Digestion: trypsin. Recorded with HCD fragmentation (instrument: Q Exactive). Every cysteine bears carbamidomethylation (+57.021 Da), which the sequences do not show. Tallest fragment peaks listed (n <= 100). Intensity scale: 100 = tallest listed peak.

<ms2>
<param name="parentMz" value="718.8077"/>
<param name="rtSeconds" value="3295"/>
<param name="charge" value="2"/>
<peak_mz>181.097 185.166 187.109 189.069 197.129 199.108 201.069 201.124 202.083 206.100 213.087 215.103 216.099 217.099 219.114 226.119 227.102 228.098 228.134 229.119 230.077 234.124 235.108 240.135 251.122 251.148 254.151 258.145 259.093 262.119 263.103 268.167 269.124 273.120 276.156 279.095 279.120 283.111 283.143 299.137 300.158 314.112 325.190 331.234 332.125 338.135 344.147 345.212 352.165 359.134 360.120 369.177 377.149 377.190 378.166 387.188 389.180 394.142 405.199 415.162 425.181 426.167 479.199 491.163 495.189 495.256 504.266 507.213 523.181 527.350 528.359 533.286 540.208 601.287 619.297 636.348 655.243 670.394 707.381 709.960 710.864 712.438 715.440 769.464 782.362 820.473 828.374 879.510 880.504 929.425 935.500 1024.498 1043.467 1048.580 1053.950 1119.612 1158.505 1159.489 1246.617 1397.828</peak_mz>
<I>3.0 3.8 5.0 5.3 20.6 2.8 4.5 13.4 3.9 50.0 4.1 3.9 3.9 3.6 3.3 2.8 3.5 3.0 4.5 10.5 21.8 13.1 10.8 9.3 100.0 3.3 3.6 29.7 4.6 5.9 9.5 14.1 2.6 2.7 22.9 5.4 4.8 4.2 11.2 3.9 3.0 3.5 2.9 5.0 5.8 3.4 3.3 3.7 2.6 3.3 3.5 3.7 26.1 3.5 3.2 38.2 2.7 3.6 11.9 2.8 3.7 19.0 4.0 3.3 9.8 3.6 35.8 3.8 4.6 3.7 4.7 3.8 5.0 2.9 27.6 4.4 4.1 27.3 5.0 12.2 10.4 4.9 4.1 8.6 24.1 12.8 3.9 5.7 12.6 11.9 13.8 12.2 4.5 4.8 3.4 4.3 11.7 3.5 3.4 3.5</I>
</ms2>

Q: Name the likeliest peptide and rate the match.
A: MFDNFYDVEEK, confident, 99%

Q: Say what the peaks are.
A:
* 276.156 = y2
* 405.199 = y3
* 504.266 = y4
* 619.297 = y5
* 782.362 = y6
* 929.425 = y7
* 1043.467 = y8
* 1158.505 = y9
* 279.120 = b2
* 394.142 = b3
* 655.243 = b5
* 258.145 = y2-H2O
* 387.188 = y3-H2O
* 601.287 = y5-H2O
* 491.163 = b4-NH3
* 251.122 = a2
* 344.147 = internal DVE
* 377.149 = internal FDN
* 378.166 = internal YDV
* 425.181 = internal NFY
* 426.167 = internal FYD
* 507.213 = internal YDVE
* 540.208 = internal DNFY